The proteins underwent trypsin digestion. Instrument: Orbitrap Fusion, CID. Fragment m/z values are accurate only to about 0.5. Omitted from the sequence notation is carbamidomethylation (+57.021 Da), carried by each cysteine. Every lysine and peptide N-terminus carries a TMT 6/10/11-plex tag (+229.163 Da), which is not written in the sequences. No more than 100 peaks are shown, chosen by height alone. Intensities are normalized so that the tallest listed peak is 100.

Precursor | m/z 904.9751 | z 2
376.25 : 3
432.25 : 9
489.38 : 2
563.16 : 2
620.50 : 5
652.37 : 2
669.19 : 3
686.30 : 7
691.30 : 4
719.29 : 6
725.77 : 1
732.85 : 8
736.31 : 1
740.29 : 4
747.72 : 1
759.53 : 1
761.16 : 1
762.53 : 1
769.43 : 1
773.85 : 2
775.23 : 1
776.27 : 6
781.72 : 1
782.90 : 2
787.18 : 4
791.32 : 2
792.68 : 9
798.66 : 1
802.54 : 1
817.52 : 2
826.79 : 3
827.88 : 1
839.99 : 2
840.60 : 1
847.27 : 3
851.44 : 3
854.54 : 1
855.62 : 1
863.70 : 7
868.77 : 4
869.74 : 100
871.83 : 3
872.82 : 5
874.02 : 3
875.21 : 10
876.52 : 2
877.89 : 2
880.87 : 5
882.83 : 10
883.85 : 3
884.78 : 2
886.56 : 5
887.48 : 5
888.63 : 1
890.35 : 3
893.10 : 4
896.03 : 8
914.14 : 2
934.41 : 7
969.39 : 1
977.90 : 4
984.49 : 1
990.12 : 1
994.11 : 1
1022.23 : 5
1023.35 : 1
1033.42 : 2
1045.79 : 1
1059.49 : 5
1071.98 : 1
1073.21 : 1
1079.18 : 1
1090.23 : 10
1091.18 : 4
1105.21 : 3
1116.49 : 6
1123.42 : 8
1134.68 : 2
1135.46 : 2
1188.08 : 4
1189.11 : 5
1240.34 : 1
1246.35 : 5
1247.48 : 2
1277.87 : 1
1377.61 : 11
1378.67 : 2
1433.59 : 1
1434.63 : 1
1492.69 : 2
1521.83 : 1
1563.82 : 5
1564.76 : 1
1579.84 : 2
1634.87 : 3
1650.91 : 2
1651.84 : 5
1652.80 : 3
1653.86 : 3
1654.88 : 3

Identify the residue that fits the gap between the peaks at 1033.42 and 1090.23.
gap=56.81; residue=glycine (G); residue mass=57.02

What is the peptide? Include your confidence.
SDMGVGVFTPTIEAR - 99%

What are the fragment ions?
432.25 is b2 | 563.16 is b3 | 669.19 is y6-NH3 | 686.30 is y6 | 691.30 is a5 | 719.29 is b5 | 776.27 is b6 | 875.21 is b7 | 896.03 is p-H2O²⁺ | 934.41 is y8 | 1022.23 is b8 | 1023.35 is b8 isotope | 1033.42 is y9 | 1090.23 is y10 | 1091.18 is y10 isotope | 1123.42 is b9 | 1377.61 is y13 | 1378.67 is y13 isotope | 1492.69 is y14 | 1563.82 is b13 | 1564.76 is b13 isotope | 1634.87 is b14